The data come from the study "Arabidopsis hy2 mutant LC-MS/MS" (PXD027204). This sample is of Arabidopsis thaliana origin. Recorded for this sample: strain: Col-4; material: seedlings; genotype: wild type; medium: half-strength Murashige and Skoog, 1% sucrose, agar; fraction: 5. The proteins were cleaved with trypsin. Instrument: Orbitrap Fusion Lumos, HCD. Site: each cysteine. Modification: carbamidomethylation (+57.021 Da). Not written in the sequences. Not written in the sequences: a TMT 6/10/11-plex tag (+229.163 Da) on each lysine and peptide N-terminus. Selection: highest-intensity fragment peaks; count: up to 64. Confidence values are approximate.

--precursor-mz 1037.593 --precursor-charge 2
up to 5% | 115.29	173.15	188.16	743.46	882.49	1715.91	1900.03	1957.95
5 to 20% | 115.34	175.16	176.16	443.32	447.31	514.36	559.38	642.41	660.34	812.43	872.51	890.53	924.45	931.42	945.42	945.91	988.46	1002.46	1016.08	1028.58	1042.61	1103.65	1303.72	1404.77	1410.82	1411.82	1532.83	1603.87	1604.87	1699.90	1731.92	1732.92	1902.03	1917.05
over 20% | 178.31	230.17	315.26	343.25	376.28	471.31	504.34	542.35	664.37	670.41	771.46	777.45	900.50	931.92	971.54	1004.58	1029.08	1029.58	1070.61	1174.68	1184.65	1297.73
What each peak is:
  376.28 y1
  447.31 y2
  504.34 y3
  664.37 y4
  777.45 y5
  890.53 y6
  1004.58 y7
  1103.65 y8
  1174.68 y9
  1303.72 y10
  1404.77 y11
  1532.83 y12
  1603.87 y13
  1731.92 y14
  343.25 b1
  471.31 b2
  542.35 b3
  670.41 b4
  771.46 b5
  900.50 b6
  971.54 b7
  1070.61 b8
  1184.65 b9
  1297.73 b10
  1410.82 b11
  882.49 b6-H2O
  315.26 a1
  443.32 a2
  514.36 a3
  642.41 a4
  743.46 a5
  872.51 a6
  1042.61 a8
  1028.58 parent-H2O++
  1029.08 parent-NH3++
  230.17 whole tag
  1029.58 parent-NH3++ 13C
  1411.82 b11 13C
  1604.87 y13 13C
  1732.92 y14 13C
Ranking: {"LQAQTEAVNLLCGAK": "secure, 99%"}
Modifications: only the fixed ones
Formula: C84[13C]8H158N22[15N]2O27S